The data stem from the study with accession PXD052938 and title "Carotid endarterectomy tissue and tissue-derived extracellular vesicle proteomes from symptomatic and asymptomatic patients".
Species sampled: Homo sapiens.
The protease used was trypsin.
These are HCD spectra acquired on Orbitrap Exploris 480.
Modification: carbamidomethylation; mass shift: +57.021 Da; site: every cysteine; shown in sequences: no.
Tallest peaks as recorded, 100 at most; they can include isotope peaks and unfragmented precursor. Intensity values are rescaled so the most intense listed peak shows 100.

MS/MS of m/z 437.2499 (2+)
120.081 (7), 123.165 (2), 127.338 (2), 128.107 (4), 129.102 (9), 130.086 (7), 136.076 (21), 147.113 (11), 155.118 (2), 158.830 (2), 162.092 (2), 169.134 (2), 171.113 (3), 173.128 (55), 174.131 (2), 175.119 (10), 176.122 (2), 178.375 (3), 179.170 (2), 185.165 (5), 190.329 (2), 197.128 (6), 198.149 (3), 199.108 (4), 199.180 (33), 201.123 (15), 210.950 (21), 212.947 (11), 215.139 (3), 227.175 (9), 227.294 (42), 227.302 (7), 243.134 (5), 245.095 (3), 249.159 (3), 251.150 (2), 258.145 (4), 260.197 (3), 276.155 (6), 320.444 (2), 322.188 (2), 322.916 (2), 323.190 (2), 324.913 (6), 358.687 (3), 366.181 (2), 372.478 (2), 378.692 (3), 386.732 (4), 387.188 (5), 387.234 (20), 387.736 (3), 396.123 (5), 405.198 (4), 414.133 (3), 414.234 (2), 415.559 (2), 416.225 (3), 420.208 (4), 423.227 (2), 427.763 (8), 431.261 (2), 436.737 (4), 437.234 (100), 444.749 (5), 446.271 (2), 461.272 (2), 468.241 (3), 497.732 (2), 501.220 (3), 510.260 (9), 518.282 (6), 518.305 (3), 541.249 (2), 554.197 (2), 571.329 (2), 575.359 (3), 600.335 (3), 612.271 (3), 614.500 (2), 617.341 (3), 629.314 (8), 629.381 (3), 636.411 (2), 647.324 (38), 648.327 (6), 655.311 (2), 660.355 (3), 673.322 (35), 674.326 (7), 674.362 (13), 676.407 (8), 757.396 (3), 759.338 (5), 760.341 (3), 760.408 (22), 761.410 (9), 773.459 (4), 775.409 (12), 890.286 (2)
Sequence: ILELEEK
Probability: 0.85
Also possible: ILEEIEK (prob. 0.10)
The evidence is split between these peptides.
Elemental formula: C39H68N8O14 | Precursor error: -0.3 ppm | Share of listed intensity explained: 23% | Bonds covered: 6 of 6 | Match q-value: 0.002
Fragment annotation for the leading candidate: [(147.113, "y1"), (276.155, "y2"), (405.198, "y3"), (518.282, "y4"), (647.324, "y5"), (760.408, "y6"), (227.175, "b2"), (129.102, "y1-18"), (130.086, "y1-17"), (258.145, "y2-18"), (387.188, "y3-18"), (629.314, "y5-18"), (199.180, "a2"), (501.220, "internal ELEE"), (648.327, "y5 iso1"), (761.410, "y6 iso1")]